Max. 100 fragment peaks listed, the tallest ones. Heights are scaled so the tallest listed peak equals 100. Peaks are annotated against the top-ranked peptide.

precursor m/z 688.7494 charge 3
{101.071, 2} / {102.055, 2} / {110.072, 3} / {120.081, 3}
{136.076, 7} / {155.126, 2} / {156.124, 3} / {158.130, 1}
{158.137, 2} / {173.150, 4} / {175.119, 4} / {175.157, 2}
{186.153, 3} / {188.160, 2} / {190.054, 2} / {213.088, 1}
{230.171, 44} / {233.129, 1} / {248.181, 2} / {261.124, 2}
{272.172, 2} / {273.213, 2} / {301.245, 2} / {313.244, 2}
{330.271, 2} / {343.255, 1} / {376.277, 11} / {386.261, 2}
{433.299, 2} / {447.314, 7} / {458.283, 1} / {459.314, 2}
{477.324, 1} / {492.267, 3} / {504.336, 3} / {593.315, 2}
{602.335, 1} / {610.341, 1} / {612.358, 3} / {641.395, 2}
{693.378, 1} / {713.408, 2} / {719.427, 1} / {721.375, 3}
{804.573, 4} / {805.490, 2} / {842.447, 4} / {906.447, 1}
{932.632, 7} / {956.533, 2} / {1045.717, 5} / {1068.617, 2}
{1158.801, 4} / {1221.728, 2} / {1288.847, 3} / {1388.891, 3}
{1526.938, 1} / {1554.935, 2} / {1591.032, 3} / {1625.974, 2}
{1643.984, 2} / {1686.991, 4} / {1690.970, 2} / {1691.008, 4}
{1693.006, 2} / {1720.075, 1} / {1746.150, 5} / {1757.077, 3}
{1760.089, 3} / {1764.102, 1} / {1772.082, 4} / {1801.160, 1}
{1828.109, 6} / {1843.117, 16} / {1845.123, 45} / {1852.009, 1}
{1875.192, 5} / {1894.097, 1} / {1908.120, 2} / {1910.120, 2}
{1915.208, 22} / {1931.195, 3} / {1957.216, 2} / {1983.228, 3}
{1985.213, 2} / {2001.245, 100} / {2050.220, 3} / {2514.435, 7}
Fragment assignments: 376.277 = y1; 447.314 = y2; 804.573 = y3; 932.632 = y4; 1045.717 = y5; 1158.801 = y6; 1388.891 = y8; 1746.150 = y9; 1875.192 = y10; 190.054 = b1; 906.447 = b5; 612.358 = b3-CH4SO; 713.408 = b4-CH4SO; 842.447 = b5-CH4SO; 1068.617 = b7-CH4SO; 101.071 = imm. Q; 102.055 = imm. E; 230.171 = cleaved tag
Suggested sequence: [Acetyl]-M[Oxidation]EK[TMT6plex]TELIQK[TMT6plex]AK[TMT6plex]
Match confidence: very likely, 90%
Alternative assignments: none in contention
Monoisotopic mass: 2063.2269 Da; Mass error: -0.3 ppm; Share of listed intensity explained: 25%; Cleavages seen: 9 of 10; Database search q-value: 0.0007; Source protein: 14-3-3 protein theta (YWHAQ, P27348); Residues: 1-11; Protein's organism: Homo sapiens; Residues whose order the peaks leave open: T4-E5

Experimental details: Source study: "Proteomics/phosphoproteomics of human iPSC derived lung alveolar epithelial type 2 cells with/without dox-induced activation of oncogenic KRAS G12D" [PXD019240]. Biological source: Homo sapiens. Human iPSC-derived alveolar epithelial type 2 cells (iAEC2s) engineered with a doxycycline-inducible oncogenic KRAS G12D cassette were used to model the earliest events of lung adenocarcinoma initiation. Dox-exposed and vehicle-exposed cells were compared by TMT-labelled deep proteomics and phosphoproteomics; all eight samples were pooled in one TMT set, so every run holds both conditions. Sample conditions: strain: iPSC line with NKX2-1 GFP and SFTPC tdTomato reporters; material: iPSC-derived alveolar epithelial type 2 cells; genotype: doxycycline-inducible KRAS G12D in AAVS1; extract: whole proteome; tmt mix: doxycycline vs vehicle. Cleavage enzyme: trypsin. The data come from Q Exactive HF-X. Processing: isotope clusters collapsed and converted to charge 1; other peaks left as measured.